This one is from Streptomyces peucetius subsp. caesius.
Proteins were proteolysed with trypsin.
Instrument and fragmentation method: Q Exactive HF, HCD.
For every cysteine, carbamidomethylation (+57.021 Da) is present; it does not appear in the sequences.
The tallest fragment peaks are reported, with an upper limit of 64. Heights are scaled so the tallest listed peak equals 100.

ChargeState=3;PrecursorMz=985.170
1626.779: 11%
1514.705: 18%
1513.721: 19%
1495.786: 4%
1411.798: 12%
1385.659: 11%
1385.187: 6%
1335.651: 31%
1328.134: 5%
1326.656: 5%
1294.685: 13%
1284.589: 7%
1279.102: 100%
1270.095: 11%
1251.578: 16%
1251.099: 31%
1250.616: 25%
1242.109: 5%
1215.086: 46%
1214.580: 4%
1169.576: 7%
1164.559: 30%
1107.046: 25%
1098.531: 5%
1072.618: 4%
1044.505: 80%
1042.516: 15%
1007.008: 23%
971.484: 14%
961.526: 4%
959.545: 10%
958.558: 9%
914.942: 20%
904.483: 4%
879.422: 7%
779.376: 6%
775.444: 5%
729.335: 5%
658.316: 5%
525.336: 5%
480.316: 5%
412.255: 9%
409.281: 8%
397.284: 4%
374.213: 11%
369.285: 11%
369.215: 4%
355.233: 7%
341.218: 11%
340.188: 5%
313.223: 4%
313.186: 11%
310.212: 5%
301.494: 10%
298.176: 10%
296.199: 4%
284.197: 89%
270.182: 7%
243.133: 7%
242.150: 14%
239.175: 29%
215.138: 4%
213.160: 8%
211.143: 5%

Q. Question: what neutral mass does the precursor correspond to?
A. 2952.488 Da, from (m/z − 1.00728) × 3.

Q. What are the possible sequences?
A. LAVLGATDEAAIAAELERDPSATGQEGAAR - 0.99

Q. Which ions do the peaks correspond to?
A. int VL at 213.160 | int EL-CO at 215.138 | int LGA at 242.150 | int EL at 243.133 | int VLG at 270.182 | b3 at 284.197 | int AVLG at 341.218 | a4 at 369.285 | y4 at 374.213 | b4 at 397.284 | b6 at 525.336 | y13^2+ at 658.316 | y15^2+ at 779.376 | y17^2+ at 879.422 | y18^2+ at 914.942 | y19^2+ at 971.484 | y20^2+ at 1007.008 | y21^2+ at 1042.516 | y11 at 1044.505 | y22-NH3^2+ at 1098.531 | y22^2+ at 1107.046 | y23^2+ at 1164.559 | y24^2+ at 1215.086 | y25-NH3^2+ at 1242.109 | y25^2+ at 1250.616 | y26-H2O^2+ at 1270.095 | y26^2+ at 1279.102 | y27-H2O^2+ at 1326.656 | y27^2+ at 1335.651 | y28^2+ at 1385.187